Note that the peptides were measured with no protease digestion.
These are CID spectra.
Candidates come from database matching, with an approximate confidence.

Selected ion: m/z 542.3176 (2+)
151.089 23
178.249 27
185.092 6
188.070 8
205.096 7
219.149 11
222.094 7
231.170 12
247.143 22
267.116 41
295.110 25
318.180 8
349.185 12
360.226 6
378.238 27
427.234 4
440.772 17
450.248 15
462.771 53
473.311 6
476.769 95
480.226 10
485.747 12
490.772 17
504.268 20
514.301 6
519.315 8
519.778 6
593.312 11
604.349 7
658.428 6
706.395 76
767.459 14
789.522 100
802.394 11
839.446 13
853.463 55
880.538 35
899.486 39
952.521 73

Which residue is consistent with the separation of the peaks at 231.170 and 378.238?
The match is phenylalanine (F): gap 147.068, residue mass 147.068.

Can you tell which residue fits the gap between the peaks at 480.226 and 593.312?
Taking the difference yields 113.086, in agreement with leucine or isoleucine (L/I), residue mass 113.084.

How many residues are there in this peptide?
The peptide has 9 residues.

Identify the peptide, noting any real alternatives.
MYGKIIFVL
ID confidence: very strong

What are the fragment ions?
ion	m/z
y2	231.17
y3	378.24
y7	789.52
b2	295.11
b4	480.23
b5	593.31
b6	706.40
b7	853.46
b7++	427.23
b8++	476.77
y3-H2O	360.23
y4-H2O	473.31
a2	267.12
FV-CO internal	219.15
FV internal	247.14
YGK internal	349.19

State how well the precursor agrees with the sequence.
Calculated m/z 542.3172 implies an error of +0.8 ppm.

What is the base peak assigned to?
The ion y7 gives the peak at m/z 789.522; it corresponds to the last 7 residues (GKIIFVL), charge 1+.

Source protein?
Glycophorin-B (GYPB, P06028), residues 1 to 9 (shared; other genes: 2).

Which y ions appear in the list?
y2, y3 and y7.